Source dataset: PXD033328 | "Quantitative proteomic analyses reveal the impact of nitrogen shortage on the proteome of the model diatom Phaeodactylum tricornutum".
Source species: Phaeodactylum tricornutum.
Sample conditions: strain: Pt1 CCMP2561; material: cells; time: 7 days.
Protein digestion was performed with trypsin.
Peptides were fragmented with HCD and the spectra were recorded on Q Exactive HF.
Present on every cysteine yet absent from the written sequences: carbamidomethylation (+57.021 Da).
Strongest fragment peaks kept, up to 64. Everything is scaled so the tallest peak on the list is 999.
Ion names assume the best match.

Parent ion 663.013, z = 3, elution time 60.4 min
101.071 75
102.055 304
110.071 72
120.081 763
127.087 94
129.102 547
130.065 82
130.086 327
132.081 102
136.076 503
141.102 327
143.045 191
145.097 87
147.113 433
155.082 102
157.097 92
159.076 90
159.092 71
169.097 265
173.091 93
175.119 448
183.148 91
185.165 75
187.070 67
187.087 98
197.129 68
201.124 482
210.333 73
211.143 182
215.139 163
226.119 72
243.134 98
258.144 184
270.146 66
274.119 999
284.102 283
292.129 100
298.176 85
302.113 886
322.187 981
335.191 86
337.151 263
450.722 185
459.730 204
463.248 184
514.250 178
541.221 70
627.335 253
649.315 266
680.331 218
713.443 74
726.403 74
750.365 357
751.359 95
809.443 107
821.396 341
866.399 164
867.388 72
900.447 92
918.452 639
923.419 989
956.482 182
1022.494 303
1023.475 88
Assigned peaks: imm E = 102.055, y1-H2O = 129.102, y1-NH3 = 130.086, y1 = 147.113, y3-H2O^2 = 159.092, a2 = 183.148, b2 = 211.143, PAT internal = 270.146, PIS internal = 298.176, y3 = 335.191, y10-H2O^2 = 450.722, y10^2 = 459.730, y5 = 463.248, PISTD internal = 514.250, b6 = 627.335, y7 = 649.315, b7 = 726.403, y8 = 750.365, b8-H2O = 809.443, y9 = 821.396, y10-H2O = 900.447, y10 = 918.452, b9 = 956.482
Candidate: LPISTDVTELPATGEGASTK [99%]
Modifications: none
Formula: C85H143N21O33
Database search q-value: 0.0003
Organism: Phaeodactylum tricornutum
Observed mass: 1986.017 Da
Residues whose order the peaks leave open: L1-P2, I3-D6, T8-E9, G14-E15, G16-A17, S18-T19
Looks chimeric with: DWVGGESVGDFR [z=2] - y1 = 175.119, b2 = 302.113, y2 = 322.187, y6 = 680.331, y8 = 866.399, y9 = 923.419, y10 = 1022.494